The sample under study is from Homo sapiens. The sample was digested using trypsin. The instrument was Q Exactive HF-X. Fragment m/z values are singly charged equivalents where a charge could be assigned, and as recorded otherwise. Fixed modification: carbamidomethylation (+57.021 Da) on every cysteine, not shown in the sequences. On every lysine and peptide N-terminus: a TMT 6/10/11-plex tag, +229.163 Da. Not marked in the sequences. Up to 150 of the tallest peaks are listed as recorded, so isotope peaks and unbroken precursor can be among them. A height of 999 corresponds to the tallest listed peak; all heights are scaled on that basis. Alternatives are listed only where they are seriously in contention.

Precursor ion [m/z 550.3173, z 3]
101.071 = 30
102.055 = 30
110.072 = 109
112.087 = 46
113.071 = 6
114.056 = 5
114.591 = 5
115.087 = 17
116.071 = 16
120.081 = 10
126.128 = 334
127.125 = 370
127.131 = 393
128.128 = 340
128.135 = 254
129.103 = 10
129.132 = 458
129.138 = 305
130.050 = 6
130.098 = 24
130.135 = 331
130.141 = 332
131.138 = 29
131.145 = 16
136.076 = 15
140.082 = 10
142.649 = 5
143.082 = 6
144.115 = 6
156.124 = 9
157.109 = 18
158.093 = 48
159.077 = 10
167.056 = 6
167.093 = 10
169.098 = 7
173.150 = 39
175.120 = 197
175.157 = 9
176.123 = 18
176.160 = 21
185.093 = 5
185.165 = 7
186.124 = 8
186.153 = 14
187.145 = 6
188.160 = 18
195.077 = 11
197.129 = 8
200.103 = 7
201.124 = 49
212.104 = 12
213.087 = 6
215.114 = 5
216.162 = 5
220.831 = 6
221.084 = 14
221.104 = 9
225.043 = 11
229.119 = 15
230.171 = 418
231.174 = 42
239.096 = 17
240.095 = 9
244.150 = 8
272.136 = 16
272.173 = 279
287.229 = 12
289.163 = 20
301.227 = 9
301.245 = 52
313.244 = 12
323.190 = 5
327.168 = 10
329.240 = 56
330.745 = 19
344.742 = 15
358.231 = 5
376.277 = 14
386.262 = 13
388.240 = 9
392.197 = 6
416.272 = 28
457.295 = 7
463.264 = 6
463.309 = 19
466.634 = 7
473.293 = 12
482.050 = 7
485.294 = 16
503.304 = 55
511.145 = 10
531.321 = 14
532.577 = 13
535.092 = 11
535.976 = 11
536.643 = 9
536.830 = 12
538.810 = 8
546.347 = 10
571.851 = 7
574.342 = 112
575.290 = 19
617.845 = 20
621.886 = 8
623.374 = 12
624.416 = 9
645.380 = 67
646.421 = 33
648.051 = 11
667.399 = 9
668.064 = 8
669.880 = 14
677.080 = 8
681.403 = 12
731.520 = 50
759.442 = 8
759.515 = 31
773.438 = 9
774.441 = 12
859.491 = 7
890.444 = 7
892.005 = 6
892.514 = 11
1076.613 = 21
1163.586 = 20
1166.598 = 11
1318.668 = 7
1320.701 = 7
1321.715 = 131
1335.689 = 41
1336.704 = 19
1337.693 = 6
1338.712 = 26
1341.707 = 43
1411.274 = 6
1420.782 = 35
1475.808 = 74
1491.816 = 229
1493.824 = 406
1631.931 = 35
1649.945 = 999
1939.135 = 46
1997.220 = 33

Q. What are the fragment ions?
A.
m/z 129.13: reporter ion
m/z 230.17: cleaved tag
m/z 127.13: reporter ion
m/z 127.13: reporter ion
m/z 128.13: reporter ion
m/z 126.13: reporter ion
m/z 130.14: reporter ion
m/z 130.14: reporter ion
m/z 129.14: reporter ion
m/z 128.14: reporter ion
m/z 175.12: y1
m/z 574.34: b4
m/z 645.38: b5
m/z 329.24: b1
m/z 503.30: b3
m/z 301.25: a1
m/z 158.09: y1-NH3
m/z 112.09: imm R-NH3
m/z 231.17: cleaved tag iso1
m/z 646.42: y4
m/z 102.06: imm E
m/z 101.07: imm Q
m/z 131.14: reporter ion
m/z 416.27: b2
m/z 289.16: y3
m/z 176.12: y1 iso1
m/z 157.11: y1-H2O
m/z 131.15: reporter ion
m/z 485.29: b3-H2O
m/z 272.14: y3-NH3
m/z 546.35: a4
m/z 388.24: y5^2+
m/z 773.44: b6
m/z 1320.70: y11
m/z 859.49: y6-NH3
m/z 215.11: y2-NH3

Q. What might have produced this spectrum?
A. VSSAAQTEKGGR
Match probability: 0.99

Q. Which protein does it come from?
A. Glutaryl-CoA dehydrogenase, mitochondrial (GCDH, Q92947), residues 24 to 35.